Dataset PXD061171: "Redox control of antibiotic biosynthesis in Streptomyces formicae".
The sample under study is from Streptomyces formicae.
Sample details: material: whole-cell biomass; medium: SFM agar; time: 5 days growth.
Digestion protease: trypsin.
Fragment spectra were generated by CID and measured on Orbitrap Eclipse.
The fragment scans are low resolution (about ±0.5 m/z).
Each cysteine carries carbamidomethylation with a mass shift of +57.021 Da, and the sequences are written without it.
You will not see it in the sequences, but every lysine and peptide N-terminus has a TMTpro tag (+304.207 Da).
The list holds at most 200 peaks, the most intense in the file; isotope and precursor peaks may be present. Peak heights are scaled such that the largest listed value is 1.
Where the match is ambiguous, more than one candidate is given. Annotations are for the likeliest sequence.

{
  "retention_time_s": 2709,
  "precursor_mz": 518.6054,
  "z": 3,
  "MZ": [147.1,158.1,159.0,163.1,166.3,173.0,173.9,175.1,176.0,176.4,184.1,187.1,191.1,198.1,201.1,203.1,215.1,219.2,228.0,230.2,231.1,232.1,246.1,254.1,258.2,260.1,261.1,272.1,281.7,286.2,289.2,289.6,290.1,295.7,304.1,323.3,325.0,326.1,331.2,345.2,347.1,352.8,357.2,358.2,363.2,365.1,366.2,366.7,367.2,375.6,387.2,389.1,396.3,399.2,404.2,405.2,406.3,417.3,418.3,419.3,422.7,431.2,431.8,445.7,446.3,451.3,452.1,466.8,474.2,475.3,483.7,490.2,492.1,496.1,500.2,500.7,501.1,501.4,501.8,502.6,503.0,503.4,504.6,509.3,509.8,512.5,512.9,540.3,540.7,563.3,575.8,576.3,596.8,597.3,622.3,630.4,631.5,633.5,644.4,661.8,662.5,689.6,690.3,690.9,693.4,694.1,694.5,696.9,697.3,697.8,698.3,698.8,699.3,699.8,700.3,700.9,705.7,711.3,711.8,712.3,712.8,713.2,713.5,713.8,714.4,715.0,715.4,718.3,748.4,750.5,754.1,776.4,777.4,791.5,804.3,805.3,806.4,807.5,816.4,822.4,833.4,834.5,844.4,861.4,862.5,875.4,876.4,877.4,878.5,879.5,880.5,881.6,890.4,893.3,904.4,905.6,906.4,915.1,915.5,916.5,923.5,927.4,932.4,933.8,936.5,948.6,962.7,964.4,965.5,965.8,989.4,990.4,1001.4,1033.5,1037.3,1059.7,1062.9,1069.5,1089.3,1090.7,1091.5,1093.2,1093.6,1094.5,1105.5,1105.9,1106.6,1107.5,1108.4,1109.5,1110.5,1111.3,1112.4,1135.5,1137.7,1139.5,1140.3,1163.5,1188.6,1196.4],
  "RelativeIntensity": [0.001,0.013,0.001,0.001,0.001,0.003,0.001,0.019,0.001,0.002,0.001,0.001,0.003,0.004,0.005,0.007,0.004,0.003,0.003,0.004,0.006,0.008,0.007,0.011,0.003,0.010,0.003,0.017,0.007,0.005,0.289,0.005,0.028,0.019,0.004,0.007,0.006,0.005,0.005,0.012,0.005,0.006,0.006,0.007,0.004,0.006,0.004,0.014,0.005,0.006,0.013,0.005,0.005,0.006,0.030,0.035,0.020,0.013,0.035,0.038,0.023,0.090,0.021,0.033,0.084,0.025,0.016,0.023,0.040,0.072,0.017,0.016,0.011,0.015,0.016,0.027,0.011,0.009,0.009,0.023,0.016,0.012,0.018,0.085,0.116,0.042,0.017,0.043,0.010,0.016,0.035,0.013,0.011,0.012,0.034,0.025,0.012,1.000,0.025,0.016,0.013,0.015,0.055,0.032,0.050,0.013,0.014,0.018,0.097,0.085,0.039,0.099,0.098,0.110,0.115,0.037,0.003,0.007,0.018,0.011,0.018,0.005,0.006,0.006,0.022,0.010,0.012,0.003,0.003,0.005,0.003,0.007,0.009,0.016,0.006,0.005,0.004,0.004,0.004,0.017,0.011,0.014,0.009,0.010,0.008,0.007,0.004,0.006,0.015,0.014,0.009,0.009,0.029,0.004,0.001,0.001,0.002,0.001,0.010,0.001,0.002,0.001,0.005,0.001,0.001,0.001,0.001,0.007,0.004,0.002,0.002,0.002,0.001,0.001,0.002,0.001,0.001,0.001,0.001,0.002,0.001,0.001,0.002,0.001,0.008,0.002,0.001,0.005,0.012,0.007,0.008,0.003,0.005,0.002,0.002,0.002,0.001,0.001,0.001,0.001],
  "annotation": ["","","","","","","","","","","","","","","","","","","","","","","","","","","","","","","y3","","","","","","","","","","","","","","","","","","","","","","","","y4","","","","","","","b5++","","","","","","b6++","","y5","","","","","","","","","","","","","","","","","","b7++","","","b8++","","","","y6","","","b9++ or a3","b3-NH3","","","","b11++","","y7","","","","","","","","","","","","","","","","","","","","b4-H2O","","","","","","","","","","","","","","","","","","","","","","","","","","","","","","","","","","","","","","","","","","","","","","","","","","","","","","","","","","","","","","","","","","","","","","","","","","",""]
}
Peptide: REAAEAFADGGR (99%)
Calculated mass: 1552.7919 Da | Mass error: +1.6 ppm | Share of listed intensity explained: 41% | Backbone bonds with an ion: 6 of 11 | Protein's organism: Streptomyces formicae | Stretches of unproven order: R1-E5